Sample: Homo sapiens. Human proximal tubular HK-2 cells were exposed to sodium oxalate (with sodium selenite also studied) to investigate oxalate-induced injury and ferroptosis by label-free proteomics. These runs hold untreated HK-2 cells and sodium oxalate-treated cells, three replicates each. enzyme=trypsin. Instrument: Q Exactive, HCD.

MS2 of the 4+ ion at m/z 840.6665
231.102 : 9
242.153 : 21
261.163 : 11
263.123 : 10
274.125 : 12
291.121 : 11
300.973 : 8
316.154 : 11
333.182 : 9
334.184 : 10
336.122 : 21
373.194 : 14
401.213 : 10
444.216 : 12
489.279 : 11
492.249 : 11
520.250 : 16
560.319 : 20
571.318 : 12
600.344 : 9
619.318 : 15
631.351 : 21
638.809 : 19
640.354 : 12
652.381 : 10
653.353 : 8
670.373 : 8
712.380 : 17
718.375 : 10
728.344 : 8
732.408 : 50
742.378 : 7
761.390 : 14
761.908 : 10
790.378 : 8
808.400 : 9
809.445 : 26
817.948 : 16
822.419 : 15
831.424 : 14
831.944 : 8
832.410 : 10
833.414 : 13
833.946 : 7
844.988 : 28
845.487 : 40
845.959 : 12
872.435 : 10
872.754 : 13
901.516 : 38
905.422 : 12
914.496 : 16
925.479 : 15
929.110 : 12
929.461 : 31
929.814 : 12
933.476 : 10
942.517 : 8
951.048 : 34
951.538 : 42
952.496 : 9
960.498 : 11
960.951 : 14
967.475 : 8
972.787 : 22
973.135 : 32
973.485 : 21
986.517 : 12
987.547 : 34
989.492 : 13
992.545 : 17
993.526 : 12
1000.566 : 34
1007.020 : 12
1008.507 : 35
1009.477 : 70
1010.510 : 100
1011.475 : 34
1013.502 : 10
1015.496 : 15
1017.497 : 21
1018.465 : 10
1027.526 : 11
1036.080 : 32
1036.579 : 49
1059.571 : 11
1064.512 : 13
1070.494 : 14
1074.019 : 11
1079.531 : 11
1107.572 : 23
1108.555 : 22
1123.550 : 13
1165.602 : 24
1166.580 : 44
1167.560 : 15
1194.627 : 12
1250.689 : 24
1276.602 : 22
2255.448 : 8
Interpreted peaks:
* 316.154 = b3
* 444.216 = b4
* 489.279 = y4
* 560.319 = y5
* 631.351 = y6
* 670.373 = y12-H2O^2
* 728.344 = b7-NH3
* 732.408 = y7
* 790.378 = b14^2
* 833.414 = y15^2
* 845.487 = y8
* 872.435 = y23^3
* 929.110 = y25^3
* 972.787 = y26^3
* 992.545 = y9
* 1015.496 = y27^3
* 1070.494 = b19^2
* 1107.572 = y10
Assignment: SDLQMAVLSFEKDDDHNGHIDFITAASNLR (prob. 90%)
Precursor error: +14.3 ppm | Intensity explained: 17% | Bond coverage: 14 of 29 | Source protein: Ubiquitin-like modifier-activating enzyme 6 (UBA6, A0AVT1) | Organism: Homo sapiens | Stretches of unproven order: S1-L3, A6-V7, L8-D14, H16-H19, S27-R30